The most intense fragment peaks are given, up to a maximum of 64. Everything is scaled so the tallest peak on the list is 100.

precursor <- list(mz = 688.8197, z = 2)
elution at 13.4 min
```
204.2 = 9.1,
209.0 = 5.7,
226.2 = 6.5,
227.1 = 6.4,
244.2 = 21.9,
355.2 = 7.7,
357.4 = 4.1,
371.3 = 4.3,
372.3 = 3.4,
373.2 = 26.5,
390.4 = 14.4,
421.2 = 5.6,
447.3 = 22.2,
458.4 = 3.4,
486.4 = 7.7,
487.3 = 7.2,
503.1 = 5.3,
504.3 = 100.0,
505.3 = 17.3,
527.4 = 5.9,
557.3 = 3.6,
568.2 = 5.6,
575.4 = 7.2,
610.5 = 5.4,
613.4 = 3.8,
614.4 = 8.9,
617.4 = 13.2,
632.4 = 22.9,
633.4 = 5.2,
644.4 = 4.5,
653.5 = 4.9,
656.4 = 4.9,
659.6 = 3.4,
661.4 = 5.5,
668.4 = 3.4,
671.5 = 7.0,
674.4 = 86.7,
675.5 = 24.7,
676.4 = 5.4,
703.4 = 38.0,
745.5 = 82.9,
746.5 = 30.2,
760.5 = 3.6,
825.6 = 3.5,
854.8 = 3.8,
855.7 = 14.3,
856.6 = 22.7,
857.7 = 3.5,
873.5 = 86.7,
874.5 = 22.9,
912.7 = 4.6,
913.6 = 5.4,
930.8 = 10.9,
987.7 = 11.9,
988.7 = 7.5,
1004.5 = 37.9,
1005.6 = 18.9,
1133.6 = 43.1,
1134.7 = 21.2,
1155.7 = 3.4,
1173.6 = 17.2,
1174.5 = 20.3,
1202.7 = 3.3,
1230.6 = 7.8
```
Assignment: DQEMQAGLGGWGK (prob. 99%)
Mass error: +4.2 ppm
Explained intensity: 78%
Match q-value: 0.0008
Observed mass: 1375.625 Da
Order not shown by the fragments: D1-Q2, L8-G9
Peak annotations: [(504.3, "y5 or b4"), (873.5, "y9"), (674.4, "y7"), (745.5, "y8"), (1133.6, "y11"), (703.4, "b6"), (1004.5, "y10"), (746.5, "y8 isotope"), (373.2, "b3"), (675.5, "y7 isotope"), (632.4, "b5"), (874.5, "y9 isotope"), (447.3, "y4"), (244.2, "b2"), (1134.7, "y11 isotope"), (1005.6, "y10 isotope"), (1173.6, "b11"), (390.4, "y3"), (617.4, "y6"), (987.7, "b10 or y10-NH3"), (204.2, "y2"), (614.4, "b5-H2O"), (1230.6, "b12"), (355.2, "b3-H2O"), (226.2, "b2-H2O"), (633.4, "b5 isotope"), (656.4, "y7-H2O"), (760.5, "b7"), (1155.7, "b11-H2O"), (1202.7, "a12")]

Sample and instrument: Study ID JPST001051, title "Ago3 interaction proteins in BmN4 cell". Source species: Bombyx mori. The study looks for proteins that co-immunoprecipitate with the PIWI protein Ago3 in silkworm BmN4 cells, to find a Vasa-like helicase acting in piRNA ping-pong amplification. Lysates prepared with or without 1 mM EDTA were immunoprecipitated with anti-Ago3 antibody and the bound proteins were identified by mass spectrometry. Sample conditions: strain: BmN4; material: cell lysate; extract: anti-Ago3 immunoprecipitate. Cleaved with trypsin. Fragmentation: CID; instrument: LTQ Orbitrap Velos. Fragment masses are of low resolution, good to about 0.5 m/z.